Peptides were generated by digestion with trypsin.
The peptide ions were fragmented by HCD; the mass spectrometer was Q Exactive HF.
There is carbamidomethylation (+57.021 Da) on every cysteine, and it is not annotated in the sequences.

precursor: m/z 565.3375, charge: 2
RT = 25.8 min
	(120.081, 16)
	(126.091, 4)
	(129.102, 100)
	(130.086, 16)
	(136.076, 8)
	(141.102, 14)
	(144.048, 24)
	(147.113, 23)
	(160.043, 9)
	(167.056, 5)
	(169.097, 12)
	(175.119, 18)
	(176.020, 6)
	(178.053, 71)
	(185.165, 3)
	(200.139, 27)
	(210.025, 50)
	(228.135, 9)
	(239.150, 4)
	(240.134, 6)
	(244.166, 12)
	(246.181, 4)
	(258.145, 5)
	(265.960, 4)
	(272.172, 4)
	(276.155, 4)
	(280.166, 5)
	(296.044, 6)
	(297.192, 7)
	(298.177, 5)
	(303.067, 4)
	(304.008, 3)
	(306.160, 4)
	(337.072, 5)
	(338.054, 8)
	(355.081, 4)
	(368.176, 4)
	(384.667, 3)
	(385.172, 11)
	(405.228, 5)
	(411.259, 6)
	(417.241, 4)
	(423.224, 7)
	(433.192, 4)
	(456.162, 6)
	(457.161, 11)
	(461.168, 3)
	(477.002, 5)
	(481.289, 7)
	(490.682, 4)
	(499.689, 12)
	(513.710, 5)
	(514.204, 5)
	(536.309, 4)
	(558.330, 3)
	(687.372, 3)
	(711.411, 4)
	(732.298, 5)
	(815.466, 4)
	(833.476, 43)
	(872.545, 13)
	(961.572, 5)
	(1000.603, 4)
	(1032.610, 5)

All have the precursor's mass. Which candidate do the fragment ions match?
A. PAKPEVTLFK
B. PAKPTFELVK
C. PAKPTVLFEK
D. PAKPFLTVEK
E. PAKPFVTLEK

Answer: C, PAKPTVLFEK. Matched b and y fragment ions: 8 for A, 9 for B, 11 for C, 9 for D and 9 for E.

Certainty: high, 99%
Labelled peaks:
imm F	120.08
y1-H2O	129.10
y1-NH3	130.09
a2	141.10
y1	147.11
b2	169.10
y2-H2O	258.15
y2	276.16
b3-NH3	280.17
b3	297.19
PTV internal	298.18
PTVL internal	411.26
y7²⁺	417.24
y3	423.22
y8²⁺	481.29
y4	536.31
PTVLF internal	558.33
PTVLFE internal	687.37
y7-H2O	815.47
y7	833.48
y8	961.57
y9	1032.61